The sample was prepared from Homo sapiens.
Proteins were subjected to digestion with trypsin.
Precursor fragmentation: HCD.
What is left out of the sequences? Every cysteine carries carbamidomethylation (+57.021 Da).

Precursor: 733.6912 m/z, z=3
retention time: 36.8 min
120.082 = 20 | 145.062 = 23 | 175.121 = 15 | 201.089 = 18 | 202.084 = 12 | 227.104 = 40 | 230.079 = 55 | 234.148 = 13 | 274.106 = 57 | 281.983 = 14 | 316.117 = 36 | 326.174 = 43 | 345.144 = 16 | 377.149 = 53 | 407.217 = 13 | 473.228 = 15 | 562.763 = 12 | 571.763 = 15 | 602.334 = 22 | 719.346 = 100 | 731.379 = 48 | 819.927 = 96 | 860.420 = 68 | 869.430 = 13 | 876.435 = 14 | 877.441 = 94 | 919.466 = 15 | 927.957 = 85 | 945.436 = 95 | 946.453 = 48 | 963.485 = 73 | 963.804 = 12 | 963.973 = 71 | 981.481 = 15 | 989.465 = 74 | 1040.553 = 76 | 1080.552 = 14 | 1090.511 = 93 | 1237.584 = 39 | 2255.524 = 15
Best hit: KTFN(deam)IKNDFTEEEEAQVR, about even; alternatively KTFNIKN(deam)DFTEEEEAQVR, about even; alternatively SGEATDGARPQALPEPMQESK, less likely; alternatively KTFNIKNDFTEEEEAQVR via the M+1 peak, less likely
Organism: Homo sapiens; Measured neutral mass: 2198.052 Da
Assignments (best match): y1 175.121 | y5 602.334 | y6 731.379 | y7 860.420 | y8 989.465 | y9 1090.511 | y10 1237.584 | int. NDF 377.149 | imm. F 120.082